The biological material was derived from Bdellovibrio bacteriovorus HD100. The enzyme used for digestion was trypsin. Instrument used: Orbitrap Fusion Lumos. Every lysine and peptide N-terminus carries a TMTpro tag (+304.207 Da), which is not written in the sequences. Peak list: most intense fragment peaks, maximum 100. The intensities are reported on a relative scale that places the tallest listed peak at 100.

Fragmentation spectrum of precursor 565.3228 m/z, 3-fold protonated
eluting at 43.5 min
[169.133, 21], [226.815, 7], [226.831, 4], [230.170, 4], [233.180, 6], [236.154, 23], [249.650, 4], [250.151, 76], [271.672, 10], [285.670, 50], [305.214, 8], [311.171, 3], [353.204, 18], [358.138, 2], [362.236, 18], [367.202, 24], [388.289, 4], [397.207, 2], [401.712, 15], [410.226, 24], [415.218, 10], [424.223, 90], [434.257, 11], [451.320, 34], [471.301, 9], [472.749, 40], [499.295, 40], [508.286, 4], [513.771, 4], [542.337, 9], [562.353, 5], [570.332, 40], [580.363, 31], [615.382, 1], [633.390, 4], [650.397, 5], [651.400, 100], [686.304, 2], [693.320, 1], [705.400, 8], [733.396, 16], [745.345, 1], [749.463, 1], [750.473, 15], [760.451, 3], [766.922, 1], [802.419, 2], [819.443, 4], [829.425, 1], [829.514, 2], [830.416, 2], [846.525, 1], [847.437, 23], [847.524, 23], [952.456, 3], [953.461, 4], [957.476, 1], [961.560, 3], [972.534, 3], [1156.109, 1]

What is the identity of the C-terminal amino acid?
Residue: lysine (K).

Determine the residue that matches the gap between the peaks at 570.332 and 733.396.
The peaks are 163.064 apart, matching tyrosine (Y) with residue mass 163.063.

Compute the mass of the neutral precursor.
1692.947 Da, found by subtracting 1.00728 from the m/z and multiplying the difference by 3.

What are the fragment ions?
451.320 (y1), 580.363 (y2), 651.400 (y3), 750.473 (y4), 847.524 (y5), 961.560 (y6), 362.236 (b1), 499.295 (b2), 250.151 (b2++), 570.332 (b3), 285.670 (b3++), 733.396 (b4), 367.202 (b4++), 847.437 (b5), 424.223 (b5++), 472.749 (b6++), 562.353 (y2-H2O), 633.390 (y3-H2O), 829.514 (y5-H2O), 829.425 (b5-H2O), 830.416 (b5-NH3), 415.218 (b5-H2O++), 513.771 (b7-NH3++), 471.301 (a2), 542.337 (a3), 705.400 (a4), 819.443 (a5), 311.171 (NPV internal), 397.207 (PVAE internal), 305.214 (whole tag)

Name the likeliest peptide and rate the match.
GHAYNPVAEK
Match confidence: 99%

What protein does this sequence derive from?
Dienelactone hydrolase family protein (Bd0982, Q6MP81), residues 235 to 244.